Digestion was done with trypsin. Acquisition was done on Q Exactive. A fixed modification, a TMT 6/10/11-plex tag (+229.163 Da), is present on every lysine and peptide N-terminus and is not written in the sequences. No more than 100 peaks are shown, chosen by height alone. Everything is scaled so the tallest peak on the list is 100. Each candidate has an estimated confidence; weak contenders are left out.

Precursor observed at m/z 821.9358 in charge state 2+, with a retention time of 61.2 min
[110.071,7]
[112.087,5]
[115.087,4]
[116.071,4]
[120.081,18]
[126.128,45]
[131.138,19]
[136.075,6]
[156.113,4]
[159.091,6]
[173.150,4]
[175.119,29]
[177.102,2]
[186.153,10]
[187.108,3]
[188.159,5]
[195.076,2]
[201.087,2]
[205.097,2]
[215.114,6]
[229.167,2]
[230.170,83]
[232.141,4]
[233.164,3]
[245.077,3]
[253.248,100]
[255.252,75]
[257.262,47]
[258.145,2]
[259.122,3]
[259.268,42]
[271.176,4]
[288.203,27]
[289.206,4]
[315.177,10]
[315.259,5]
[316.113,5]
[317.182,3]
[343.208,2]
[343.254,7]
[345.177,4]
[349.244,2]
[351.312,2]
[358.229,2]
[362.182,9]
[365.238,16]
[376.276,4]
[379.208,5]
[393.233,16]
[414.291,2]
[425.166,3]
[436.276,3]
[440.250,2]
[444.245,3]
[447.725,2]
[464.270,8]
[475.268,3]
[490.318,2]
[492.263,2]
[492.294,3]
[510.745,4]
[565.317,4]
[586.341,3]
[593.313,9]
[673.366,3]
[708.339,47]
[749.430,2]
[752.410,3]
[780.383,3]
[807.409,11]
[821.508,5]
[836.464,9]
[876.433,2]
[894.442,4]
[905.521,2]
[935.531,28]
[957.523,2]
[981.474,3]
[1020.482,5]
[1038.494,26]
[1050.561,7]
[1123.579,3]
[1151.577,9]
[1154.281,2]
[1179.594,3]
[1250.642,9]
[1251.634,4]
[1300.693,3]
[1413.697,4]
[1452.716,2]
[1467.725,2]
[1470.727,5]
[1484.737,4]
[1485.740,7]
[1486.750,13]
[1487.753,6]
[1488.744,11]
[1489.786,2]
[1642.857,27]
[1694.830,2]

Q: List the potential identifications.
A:
- YAEDVSSGIIFGR, 0.99

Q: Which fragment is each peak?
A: immonium R-NH3 at 112.087, immonium F at 120.081, tag reporter at 126.128, tag reporter at 131.138, immonium Y at 136.075, y1 at 175.119, y2-NH3 at 215.114, tag ion at 230.170, y2 at 232.141, internal SGI at 258.145, internal AED at 316.113, internal SSGI at 345.177, y3-NH3 at 362.182, a1 at 365.238, y3 at 379.208, b1 at 393.233, a2 at 436.276, b2 at 464.270, y4-NH3 at 475.268, y4 at 492.294, a3 at 565.317, b3 at 593.313, b4 at 708.339, y7 at 749.430, b5 at 807.409, y8 at 836.464, b6-H2O at 876.433, b6 at 894.442, y9 at 935.531, b7 at 981.474, b8-H2O at 1020.482, b8 at 1038.494, y10 at 1050.561, a9 at 1123.579, b9 at 1151.577, y11 at 1179.594, y12 at 1250.642, p at 1642.857